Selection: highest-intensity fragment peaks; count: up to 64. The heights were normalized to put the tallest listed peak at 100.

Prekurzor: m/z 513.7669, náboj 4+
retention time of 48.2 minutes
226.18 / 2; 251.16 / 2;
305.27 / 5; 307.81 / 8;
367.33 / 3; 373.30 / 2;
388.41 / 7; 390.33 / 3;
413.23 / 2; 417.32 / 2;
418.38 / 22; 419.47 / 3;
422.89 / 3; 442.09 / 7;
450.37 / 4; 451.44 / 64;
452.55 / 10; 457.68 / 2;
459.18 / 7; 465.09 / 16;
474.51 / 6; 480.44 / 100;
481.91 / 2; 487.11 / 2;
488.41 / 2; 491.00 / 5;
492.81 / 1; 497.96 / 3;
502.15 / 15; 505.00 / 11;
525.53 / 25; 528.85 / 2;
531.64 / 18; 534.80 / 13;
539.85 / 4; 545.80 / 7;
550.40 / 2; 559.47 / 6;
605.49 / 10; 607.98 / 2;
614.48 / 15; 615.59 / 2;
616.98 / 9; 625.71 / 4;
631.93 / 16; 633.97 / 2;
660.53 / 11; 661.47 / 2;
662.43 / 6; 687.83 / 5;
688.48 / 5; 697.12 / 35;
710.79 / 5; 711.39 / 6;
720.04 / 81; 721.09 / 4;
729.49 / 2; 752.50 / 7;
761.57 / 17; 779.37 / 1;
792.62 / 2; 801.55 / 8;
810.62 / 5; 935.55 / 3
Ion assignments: 451.44 y1 | 614.48 y2 | 307.81 y2++ | 729.49 y3 | 491.00 y6++ | 559.47 y7++ | 616.98 y8++ | 697.12 y9++ | 465.09 y9+++ | 761.57 y10++ | 418.38 b1 | 660.53 b3 | 935.55 b5 | 605.49 b7++ | 633.97 b8++ | 662.43 b9++ | 720.04 b10++ | 480.44 b10+++ | 801.55 b11++ | 534.80 b11+++ | 390.33 a1 | 419.47 b1 M+1 | 452.55 y1 M+1 | 615.59 y2 M+1 | 661.47 b3 M+1
Top candidate: (+304.21)-ILEC(+57.02)DHHGGDYK(+304.21)
Conf.: almost certain
Mods: a TMTpro tag on the N-terminus, carbamidomethylation on C4 and a TMTpro tag on K12; Formula: C77[13C]14H140N20[15N]4O27S; Precursor neutral mass: 2051.038 Da; Order taken from the database: none

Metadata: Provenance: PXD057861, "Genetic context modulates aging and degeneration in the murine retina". The specimen is from Mus musculus. Recorded for this sample: material: retina; mixed conditions: nine mouse strains at 4, 12 and 18 months, both sexes, plus pooled carrier channel. Proteolytic enzyme: trypsin. Tandem mass spectra were obtained on Orbitrap Eclipse by means of CID fragmentation. MS2 resolution: low (0.5 m/z tolerance).